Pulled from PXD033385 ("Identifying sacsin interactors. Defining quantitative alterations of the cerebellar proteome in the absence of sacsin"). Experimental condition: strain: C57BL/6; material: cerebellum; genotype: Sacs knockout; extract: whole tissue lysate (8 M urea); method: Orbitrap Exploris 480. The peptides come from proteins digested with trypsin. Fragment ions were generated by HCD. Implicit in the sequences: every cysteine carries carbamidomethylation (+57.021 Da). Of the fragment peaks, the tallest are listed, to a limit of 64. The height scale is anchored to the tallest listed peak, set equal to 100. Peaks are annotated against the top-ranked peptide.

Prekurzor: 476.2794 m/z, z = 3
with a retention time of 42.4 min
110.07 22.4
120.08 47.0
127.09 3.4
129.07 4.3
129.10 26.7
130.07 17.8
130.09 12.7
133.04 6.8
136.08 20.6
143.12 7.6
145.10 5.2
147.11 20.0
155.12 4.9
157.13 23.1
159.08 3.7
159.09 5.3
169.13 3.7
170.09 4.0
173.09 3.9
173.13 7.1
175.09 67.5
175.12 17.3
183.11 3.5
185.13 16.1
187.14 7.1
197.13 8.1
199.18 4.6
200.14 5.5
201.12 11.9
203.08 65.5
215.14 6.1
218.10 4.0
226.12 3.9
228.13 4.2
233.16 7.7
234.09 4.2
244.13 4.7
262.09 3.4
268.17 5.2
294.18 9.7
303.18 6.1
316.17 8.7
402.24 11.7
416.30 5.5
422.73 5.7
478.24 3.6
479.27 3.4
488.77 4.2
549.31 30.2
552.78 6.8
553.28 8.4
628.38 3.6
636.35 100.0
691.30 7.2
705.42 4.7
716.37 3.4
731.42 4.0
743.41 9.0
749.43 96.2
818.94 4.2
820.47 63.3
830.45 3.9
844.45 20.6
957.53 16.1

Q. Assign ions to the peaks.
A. 129.10 y1-H2O, 157.13 a2, 844.45 y7, 147.11 y1, 185.13 b2, 957.53 y8, 130.09 y1-NH3, 743.41 y6, 422.73 y7++, 416.30 y3, 200.14 y3-NH3++, 628.38 y5, 479.27 y8++

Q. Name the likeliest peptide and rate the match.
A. {"IAATILTS[Formyl]PDLRK": 0.85}

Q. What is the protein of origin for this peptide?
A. Aspartate aminotransferase, mitochondrial (Got2, P05202, Mus musculus), residues 326 to 338.